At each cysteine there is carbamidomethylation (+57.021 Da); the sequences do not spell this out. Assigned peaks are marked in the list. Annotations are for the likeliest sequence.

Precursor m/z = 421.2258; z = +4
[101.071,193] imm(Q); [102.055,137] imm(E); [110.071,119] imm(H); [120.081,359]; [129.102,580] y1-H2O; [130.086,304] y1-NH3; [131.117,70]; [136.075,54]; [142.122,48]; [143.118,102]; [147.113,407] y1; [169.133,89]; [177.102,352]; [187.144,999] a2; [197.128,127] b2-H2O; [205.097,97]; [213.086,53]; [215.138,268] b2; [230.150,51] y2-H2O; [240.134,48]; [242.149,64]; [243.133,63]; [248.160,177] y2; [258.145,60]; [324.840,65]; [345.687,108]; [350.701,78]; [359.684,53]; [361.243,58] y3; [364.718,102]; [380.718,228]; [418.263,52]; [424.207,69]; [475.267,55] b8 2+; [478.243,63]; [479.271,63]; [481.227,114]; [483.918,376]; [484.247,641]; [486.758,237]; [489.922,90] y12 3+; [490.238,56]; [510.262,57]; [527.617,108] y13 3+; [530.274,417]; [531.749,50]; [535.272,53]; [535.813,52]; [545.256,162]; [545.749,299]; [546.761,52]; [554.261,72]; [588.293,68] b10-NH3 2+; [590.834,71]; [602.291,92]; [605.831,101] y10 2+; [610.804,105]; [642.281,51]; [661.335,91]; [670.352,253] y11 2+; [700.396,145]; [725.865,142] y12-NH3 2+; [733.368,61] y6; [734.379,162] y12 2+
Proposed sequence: TLQELRAHENEITK, 99%
Molecular formula: C71H120N22O25
Bonds covered: 8 of 13
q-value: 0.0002
Protein match: Decorin (DCN, P07585)
Position in protein: 151-164
Order not fixed by the main ion series: L5-H8, E9-E11

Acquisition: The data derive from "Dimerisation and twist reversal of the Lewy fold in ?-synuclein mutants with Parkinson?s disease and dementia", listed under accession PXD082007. Derived from Homo sapiens. Sample details: material: brain; extract: sarkosyl-insoluble fraction; method: label-free LC-MS/MS, Q Exactive Plus. The proteins were cleaved with trypsin. Fragmentation: HCD.